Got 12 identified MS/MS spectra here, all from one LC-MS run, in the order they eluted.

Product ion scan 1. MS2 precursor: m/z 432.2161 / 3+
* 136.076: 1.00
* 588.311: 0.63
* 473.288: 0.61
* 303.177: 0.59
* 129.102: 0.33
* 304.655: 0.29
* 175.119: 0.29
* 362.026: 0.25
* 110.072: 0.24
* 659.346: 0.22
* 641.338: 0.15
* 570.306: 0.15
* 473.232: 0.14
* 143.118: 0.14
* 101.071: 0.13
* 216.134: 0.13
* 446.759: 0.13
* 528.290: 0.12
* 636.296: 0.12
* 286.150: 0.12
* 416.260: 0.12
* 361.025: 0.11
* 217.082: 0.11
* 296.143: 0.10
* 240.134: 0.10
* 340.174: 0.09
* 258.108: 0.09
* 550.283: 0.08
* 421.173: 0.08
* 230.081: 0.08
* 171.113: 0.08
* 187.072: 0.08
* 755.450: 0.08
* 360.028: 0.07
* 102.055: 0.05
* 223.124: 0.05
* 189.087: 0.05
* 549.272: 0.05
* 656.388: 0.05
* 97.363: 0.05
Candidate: SKQEYADGIQR
Assignment confidence: 99%
Elemental formula: C54H87N17O20; Mass error: -3.7 ppm; Share of listed intensity explained: 67%; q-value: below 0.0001; Source protein: Glutamate--tRNA ligase 1 (gltX1, A1B0F1); Organism: Paracoccus denitrificans; Stretches of unproven order: S1-K2, Q3-E4
Explained peaks: 101.071 imm(Q) | 102.055 imm(E) | 136.076 imm(Y) | 143.118 int GI-CO | 171.113 int GI | 175.119 y1 | 187.072 int AD | 216.134 b2 | 258.108 int QE | 286.150 y2-NH3 | 303.177 y2 | 416.260 y3 | 421.173 int QEY | 473.232 b4 | 473.288 y4 | 570.306 y5-H2O | 588.311 y5 | 636.296 b5 | 641.338 y6-H2O | 659.346 y6

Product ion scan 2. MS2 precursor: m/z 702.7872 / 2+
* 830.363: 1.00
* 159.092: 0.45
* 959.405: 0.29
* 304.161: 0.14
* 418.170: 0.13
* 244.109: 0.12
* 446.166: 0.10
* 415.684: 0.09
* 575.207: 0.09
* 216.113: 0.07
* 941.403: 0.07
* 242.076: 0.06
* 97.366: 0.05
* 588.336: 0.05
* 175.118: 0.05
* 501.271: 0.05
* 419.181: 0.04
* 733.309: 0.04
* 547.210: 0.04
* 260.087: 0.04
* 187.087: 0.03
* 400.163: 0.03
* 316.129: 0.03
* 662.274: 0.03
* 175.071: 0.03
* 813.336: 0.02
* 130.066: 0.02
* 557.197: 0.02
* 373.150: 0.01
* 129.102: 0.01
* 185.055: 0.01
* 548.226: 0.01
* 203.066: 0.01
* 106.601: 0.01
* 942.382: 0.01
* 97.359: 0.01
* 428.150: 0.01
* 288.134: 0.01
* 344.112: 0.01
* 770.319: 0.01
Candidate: DSGWEPANEDER
Assignment confidence: 99%
Elemental formula: C57H81N17O25; Mass error: +0.6 ppm; Share of listed intensity explained: 89%; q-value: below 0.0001; Source protein: 3-oxoacyl-[acyl-carrier-protein] synthase 2 (Pden_2904, A1B644); Organism: Paracoccus denitrificans; Stretches of unproven order: D1-S2, E9-D10
Explained peaks: 159.092 imm(W) | 175.071 a2 | 175.118 y1 | 185.055 b2-H2O | 203.066 b2 | 216.113 int GW-CO | 242.076 b3-H2O | 244.109 int GW | 260.087 b3 | 288.134 int WE-CO | 304.161 y2 | 316.129 int WE | 373.150 int GWE | 415.684 y7++ | 418.170 a4 | 446.166 b4 | 547.210 a5 | 548.226 y4 | 557.197 b5-H2O | 575.207 b5 | 662.274 y5 | 733.309 y6 | 813.336 y7-NH3 | 830.363 y7 | 941.403 y8-H2O | 942.382 y8-NH3 | 959.405 y8

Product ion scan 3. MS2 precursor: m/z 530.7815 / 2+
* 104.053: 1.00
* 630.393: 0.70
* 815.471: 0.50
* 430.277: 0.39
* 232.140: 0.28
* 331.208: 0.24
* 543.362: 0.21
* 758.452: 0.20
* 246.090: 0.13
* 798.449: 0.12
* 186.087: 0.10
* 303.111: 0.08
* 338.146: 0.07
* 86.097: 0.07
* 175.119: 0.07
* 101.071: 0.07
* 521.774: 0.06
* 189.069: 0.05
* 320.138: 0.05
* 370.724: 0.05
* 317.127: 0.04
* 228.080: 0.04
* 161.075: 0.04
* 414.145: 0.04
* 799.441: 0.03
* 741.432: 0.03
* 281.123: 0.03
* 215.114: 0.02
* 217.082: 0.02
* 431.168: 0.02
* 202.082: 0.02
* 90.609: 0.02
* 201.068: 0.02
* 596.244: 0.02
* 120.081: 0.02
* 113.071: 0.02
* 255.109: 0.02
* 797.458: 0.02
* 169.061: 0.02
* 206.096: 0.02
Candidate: GGMGQSIVVGR
Assignment confidence: 99%
Elemental formula: C43H77N15O14S; Mass error: -1.0 ppm; Share of listed intensity explained: 92%; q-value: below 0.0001; Source protein: Malate dehydrogenase (Oxaloacetate-decarboxylating) (NADP(+)), Phosphate acetyltransferase (Pden_0848, A1B0B6); Organism: Paracoccus denitrificans; Stretches of unproven order: G1-M3
Explained peaks: 86.097 imm(L/I) | 101.071 imm(Q) | 104.053 imm(M) | 161.075 int GM-CO | 175.119 y1 | 186.087 int GQ | 189.069 int GM | 215.114 y2-NH3 | 228.080 b3-H2O | 232.140 y2 | 246.090 b3 | 303.111 b4 | 317.127 int MGQ | 331.208 y3 | 370.724 y7-H2O++ | 414.145 b5-NH3 | 430.277 y4 | 431.168 b5 | 521.774 precursor-H2O++ | 543.362 y5 | 630.393 y6 | 758.452 y7 | 797.458 y8-H2O | 798.449 y8-NH3 | 815.471 y8

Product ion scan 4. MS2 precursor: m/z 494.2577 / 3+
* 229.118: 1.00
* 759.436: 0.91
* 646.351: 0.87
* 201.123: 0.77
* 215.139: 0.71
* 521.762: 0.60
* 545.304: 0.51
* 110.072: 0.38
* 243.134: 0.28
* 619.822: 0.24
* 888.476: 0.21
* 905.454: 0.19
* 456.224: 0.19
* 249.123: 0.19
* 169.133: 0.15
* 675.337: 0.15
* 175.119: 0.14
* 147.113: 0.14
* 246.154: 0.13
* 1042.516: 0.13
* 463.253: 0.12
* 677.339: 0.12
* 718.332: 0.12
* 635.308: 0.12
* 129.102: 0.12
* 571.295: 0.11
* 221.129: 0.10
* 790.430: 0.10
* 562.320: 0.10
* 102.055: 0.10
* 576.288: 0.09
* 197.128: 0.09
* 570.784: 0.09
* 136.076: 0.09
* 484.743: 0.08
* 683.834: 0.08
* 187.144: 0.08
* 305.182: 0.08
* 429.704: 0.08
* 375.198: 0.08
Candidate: IEPVHDLDVSASAK
Assignment confidence: 99%
Elemental formula: C64H105N17O23; Mass error: -3.8 ppm; Share of listed intensity explained: 57%; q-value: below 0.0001; Source protein: HlyC/CorC family transporter (Pden_3115, A1B6Q2); Organism: Paracoccus denitrificans; Stretches of unproven order: I1-E2, L7-D8, S10-A11, S12-A13
Explained peaks: 102.055 imm(E) | 110.072 imm(H) | 129.102 y1-H2O | 147.113 y1 | 169.133 int PV-CO | 197.128 int PV | 201.123 y2-NH3 | 215.139 a2 | 229.118 int DL | 243.134 b2 | 305.182 y3 | 463.253 y5 | 521.762 y10++ | 562.320 y6 | 571.295 y11++ | 619.822 y12++ | 675.337 y13-H2O++ | 790.430 y8 | 905.454 y9 | 1042.516 y10

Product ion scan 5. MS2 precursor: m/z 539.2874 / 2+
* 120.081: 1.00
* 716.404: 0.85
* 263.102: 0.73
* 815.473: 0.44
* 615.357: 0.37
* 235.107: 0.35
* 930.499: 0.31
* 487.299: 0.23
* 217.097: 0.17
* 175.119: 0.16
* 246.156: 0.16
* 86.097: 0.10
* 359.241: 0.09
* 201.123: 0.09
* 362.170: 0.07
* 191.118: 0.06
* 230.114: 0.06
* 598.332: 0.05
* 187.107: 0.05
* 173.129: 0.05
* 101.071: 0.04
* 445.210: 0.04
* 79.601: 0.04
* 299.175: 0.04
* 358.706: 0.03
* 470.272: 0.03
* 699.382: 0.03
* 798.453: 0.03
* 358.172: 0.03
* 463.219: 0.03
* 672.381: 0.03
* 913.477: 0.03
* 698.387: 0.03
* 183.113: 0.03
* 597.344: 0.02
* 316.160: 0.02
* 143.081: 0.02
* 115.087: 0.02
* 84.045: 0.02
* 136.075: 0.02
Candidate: FDVTQQLAR
Assignment confidence: 99%
Elemental formula: C47H76N14O15; Mass error: -1.1 ppm; Share of listed intensity explained: 92%; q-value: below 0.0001; Source protein: Protein translocase subunit SecA (secA, A1B592); Organism: Paracoccus denitrificans; Stretches of unproven order: none
Explained peaks: 84.045 imm(Q-NH3) | 86.097 imm(L/I) | 101.071 imm(Q) | 120.081 imm(F) | 173.129 int VT-CO | 175.119 y1 | 183.113 int VT-H2O | 201.123 int VT | 230.114 int TQ | 235.107 a2 | 246.156 y2 | 263.102 b2 | 358.172 int TQQ | 358.706 y6++ | 359.241 y3 | 362.170 b3 | 445.210 b4-H2O | 463.219 b4 | 470.272 y4-NH3 | 487.299 y4 | 598.332 y5-NH3 | 615.357 y5 | 698.387 y6-H2O | 699.382 y6-NH3 | 716.404 y6 | 798.453 y7-NH3 | 815.473 y7 | 913.477 y8-NH3 | 930.499 y8

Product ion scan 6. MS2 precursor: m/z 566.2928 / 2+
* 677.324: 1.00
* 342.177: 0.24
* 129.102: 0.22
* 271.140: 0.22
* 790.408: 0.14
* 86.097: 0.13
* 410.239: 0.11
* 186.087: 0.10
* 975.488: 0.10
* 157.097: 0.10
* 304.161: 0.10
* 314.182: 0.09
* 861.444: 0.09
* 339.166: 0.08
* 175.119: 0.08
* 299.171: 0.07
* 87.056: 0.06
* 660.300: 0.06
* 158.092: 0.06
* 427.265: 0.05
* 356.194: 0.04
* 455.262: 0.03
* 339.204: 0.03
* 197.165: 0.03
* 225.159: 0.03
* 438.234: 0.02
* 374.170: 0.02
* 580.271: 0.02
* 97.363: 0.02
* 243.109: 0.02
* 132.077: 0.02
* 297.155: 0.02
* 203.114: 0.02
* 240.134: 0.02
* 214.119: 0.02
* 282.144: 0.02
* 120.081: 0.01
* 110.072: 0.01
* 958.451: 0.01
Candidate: GVNALPFEER
Assignment confidence: 99%
Elemental formula: C50H78N14O16; Mass error: -0.9 ppm; Share of listed intensity explained: 89%; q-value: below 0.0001; Source protein: Aldehyde dehydrogenase (adh, A1B4L2); Organism: Paracoccus denitrificans; Stretches of unproven order: G1-V2, F7-E8
Explained peaks: 86.097 imm(L/I) | 87.056 imm(N) | 120.081 imm(F) | 129.102 a2 | 157.097 b2 | 158.092 y1-NH3 | 175.119 y1 | 186.087 int NA | 214.119 int VN | 271.140 b3 | 299.171 int NAL | 304.161 y2 | 314.182 a4 | 339.166 y5++ | 342.177 b4 | 374.170 int PFE | 427.265 a5 | 438.234 b5-NH3 | 455.262 b5 | 580.271 y4 | 660.300 y5-NH3 | 677.324 y5 | 790.408 y6 | 861.444 y7 | 975.488 y8

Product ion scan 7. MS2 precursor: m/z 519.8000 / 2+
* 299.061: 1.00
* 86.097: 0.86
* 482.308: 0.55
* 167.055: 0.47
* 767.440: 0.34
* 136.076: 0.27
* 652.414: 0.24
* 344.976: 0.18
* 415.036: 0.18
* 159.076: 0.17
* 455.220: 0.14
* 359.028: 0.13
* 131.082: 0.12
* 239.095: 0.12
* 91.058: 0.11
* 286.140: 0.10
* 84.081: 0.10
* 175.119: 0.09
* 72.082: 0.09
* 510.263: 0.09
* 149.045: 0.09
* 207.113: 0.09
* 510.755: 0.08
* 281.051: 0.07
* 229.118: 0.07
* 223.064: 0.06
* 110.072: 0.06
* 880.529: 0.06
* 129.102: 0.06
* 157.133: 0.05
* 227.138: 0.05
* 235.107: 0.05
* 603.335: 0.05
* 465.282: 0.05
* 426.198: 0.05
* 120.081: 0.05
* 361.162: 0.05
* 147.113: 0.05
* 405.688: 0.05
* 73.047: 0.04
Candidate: SAIDGLPPLR
Assignment confidence: 99%
Elemental formula: C46H79N13O14; Mass error: -1.4 ppm; Share of listed intensity explained: 40%; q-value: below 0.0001; Source protein: Ribosomal RNA small subunit methyltransferase A (rsmA, A1B0G4); Organism: Paracoccus denitrificans; Stretches of unproven order: S1-A2, G5-L6, P7-L9
Explained peaks: 86.097 imm(L/I) | 131.082 a2 | 159.076 b2 | 175.119 y1 | 286.140 int IDG | 426.198 b5-H2O | 465.282 y4-NH3 | 482.308 y4 | 652.414 y6 | 767.440 y7 | 880.529 y8

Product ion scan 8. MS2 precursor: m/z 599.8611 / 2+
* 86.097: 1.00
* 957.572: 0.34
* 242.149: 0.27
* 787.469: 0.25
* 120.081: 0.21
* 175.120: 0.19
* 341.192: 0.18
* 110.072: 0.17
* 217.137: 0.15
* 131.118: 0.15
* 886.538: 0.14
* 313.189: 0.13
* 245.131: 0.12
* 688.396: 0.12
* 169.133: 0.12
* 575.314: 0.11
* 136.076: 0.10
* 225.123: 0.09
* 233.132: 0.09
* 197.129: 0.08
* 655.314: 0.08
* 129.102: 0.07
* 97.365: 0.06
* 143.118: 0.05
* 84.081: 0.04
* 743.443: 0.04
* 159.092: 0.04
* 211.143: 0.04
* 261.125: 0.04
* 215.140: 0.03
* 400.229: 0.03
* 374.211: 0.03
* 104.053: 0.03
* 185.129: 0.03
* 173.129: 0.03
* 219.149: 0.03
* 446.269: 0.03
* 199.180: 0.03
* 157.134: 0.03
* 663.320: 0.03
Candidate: LQAVVLAESLR
Assignment confidence: 99%
Elemental formula: C53H95N15O16; Mass error: -0.4 ppm; Share of listed intensity explained: 56%; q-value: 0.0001; Source protein: 3-hydroxyacyl-CoA dehydrogenase, NAD-binding protein (Pden_3577, A1B801); Organism: Paracoccus denitrificans; Stretches of unproven order: L1-Q2, A7-L10
Explained peaks: 86.097 imm(L/I) | 157.134 int LA-CO | 175.120 y1 | 185.129 int LA | 225.123 b2-NH3 | 242.149 b2 | 313.189 b3 | 575.314 y5 | 688.396 y6 | 787.469 y7 | 886.538 y8 | 957.572 y9

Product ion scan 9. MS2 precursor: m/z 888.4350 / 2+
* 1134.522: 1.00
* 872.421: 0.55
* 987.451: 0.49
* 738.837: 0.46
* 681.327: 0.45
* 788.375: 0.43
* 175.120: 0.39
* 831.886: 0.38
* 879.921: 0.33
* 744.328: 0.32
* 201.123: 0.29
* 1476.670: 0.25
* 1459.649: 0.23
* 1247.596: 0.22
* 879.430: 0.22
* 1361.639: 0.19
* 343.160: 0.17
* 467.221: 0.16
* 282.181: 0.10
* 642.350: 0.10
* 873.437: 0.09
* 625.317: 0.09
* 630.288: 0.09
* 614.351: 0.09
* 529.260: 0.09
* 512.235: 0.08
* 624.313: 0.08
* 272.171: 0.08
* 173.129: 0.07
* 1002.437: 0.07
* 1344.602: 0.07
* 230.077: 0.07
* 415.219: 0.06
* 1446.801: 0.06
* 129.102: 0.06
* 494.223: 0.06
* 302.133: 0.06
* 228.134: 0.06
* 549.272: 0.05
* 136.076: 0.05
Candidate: LSVDNLFDKNYYER
Assignment confidence: 99%
Elemental formula: C80H118N20O26; Mass error: +1.6 ppm; Share of listed intensity explained: 95%; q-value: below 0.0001; Source protein: TonB-dependent receptor (Pden_2610, A1B5A3); Organism: Paracoccus denitrificans; Stretches of unproven order: Y12-E13
Explained peaks: 136.076 imm(Y) | 173.129 a2 | 175.120 y1 | 201.123 b2 | 228.134 int NL | 230.077 int DN | 282.181 b3-H2O | 302.133 int SVD | 343.160 int DNL | 415.219 b4 | 467.221 y3 | 494.223 y7++ | 512.235 b5-NH3 | 529.260 b5 | 614.351 a6 | 624.313 y9++ | 625.317 b6-NH3 | 630.288 y4 | 642.350 b6 | 681.327 y10++ | 738.837 y11++ | 744.328 y5 | 788.375 y12++ | 831.886 y13++ | 872.421 y6 | 879.430 precursor-H2O++ | 879.921 precursor-NH3++ | 987.451 y7 | 1134.522 y8 | 1247.596 y9 | 1344.602 y10-NH3 | 1361.639 y10 | 1459.649 y11-NH3 | 1476.670 y11

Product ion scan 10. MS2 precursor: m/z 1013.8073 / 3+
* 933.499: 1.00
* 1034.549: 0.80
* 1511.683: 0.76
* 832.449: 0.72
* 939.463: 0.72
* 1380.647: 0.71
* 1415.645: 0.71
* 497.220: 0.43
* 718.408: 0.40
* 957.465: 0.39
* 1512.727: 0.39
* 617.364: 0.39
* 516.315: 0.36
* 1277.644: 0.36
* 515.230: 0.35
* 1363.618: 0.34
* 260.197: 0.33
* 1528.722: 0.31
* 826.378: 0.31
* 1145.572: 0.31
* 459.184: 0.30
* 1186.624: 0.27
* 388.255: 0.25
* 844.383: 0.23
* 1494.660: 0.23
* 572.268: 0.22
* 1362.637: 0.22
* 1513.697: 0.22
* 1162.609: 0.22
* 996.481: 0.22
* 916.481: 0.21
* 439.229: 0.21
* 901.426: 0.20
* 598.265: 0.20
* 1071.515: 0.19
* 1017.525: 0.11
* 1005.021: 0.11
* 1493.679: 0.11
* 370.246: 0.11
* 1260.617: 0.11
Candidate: GTGPAMTDLLGGQTDIMCDQTTNTTQQIK
Assignment confidence: 90%
Source protein: Uncharacterized protein UPF0065 (Pden_4404, A1BAC4); Organism: Paracoccus denitrificans
Explained peaks: 260.197 y2 | 370.246 y3-H2O | 388.255 y3 | 497.220 b6-H2O | 515.230 b6 | 516.315 y4 | 598.265 b7-H2O | 617.364 y5 | 718.408 y6 | 826.378 b9-H2O | 832.449 y7 | 844.383 b9 | 916.481 y8-NH3 | 933.499 y8 | 939.463 b10-H2O | 957.465 b10 | 996.481 b11-H2O | 1017.525 y9-NH3 | 1034.549 y9 | 1071.515 b12 | 1145.572 y10-NH3 | 1162.609 y10 | 1260.617 y11-NH3 | 1277.644 y11 | 1362.637 y12-H2O | 1363.618 y12-NH3 | 1380.647 y12 | 1415.645 b15 | 1493.679 y13-H2O | 1494.660 y13-NH3 | 1511.683 y13 | 1528.722 b16

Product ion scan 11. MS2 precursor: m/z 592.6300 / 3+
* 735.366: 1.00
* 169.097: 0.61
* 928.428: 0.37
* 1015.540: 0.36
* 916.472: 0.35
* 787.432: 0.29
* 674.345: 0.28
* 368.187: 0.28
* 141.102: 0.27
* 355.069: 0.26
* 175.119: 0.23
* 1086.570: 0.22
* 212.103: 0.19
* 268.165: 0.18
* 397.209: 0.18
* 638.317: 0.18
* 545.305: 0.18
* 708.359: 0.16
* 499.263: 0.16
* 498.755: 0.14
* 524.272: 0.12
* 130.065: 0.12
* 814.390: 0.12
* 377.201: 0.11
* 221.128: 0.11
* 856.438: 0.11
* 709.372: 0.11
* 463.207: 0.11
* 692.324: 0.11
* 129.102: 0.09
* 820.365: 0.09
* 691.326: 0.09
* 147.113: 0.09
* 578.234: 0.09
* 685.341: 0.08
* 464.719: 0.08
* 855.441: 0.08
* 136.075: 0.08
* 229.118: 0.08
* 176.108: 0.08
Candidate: FTLHWENLPNFTEK
Assignment confidence: 99%
Elemental formula: C84H118N20O23; Mass error: +0.2 ppm; Share of listed intensity explained: 37%; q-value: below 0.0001; Source protein: Transcriptional regulator, AraC family with amidase-like domain (Pden_1687, A1B2P0); Organism: Paracoccus denitrificans; Stretches of unproven order: F1-H4, T12-E13
Explained peaks: 129.102 y1-H2O | 147.113 y1 | 221.128 a2 | 368.187 y6++ | 377.201 y3 | 464.719 b7++ | 499.263 b4 | 524.272 y4 | 638.317 y5 | 685.341 b5 | 691.326 b11-H2O++ | 735.366 y6 | 814.390 b6 | 928.428 b7

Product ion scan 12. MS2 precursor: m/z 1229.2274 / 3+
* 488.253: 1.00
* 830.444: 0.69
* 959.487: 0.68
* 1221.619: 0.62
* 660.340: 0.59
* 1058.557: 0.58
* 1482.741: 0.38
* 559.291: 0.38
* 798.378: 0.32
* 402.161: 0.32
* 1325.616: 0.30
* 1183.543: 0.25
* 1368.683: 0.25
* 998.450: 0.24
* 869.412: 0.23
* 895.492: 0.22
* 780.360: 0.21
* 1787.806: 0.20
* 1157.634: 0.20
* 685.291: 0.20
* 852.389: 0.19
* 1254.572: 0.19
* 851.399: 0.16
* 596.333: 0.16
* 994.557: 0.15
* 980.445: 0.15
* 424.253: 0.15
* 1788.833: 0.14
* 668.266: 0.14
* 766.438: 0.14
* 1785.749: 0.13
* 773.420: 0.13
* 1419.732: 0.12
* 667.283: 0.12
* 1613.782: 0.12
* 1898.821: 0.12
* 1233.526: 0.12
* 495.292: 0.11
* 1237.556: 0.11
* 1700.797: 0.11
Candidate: QDGTPWLAEGQAASDEELSSMNFYVEGITAPM(ox)PK
Assignment confidence: 99%
Elemental formula: C160H241N39O57S2; Mass error: +0.1 ppm; Share of listed intensity explained: 90%; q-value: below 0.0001; Source protein: Nucleoside-binding protein (Pden_1766, A1B2W9); Organism: Paracoccus denitrificans; Stretches of unproven order: Q1-T4, P5-W6, G10-Q11, S14-E17, P31-K34
Explained peaks: 402.161 b4 | 424.253 y4-CH4SO | 488.253 y4 | 495.292 y5-CH4SO | 559.291 y5 | 660.340 y6 | 667.283 b6-H2O | 668.266 b6-NH3 | 685.291 b6 | 773.420 y7 | 780.360 b7-H2O | 798.378 b7 | 830.444 y8 | 851.399 b8-H2O | 852.389 b8-NH3 | 869.412 b8 | 895.492 y9-CH4SO | 959.487 y9 | 980.445 b9-H2O | 994.557 y10-CH4SO | 998.450 b9 | 1058.557 y10 | 1183.543 b11 | 1221.619 y11 | 1237.556 b12-NH3 | 1254.572 b12 | 1325.616 b13 | 1368.683 y12 | 1482.741 y13 | 1613.782 y14 | 1700.797 y15 | 1785.749 b17 | 1898.821 b18

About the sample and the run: The analysed material came from Paracoccus denitrificans SD1. Experimental condition: material: cells. The digest was prepared with trypsin. The mass spectrometer used was Orbitrap Exploris 480, with HCD as the fragmentation method.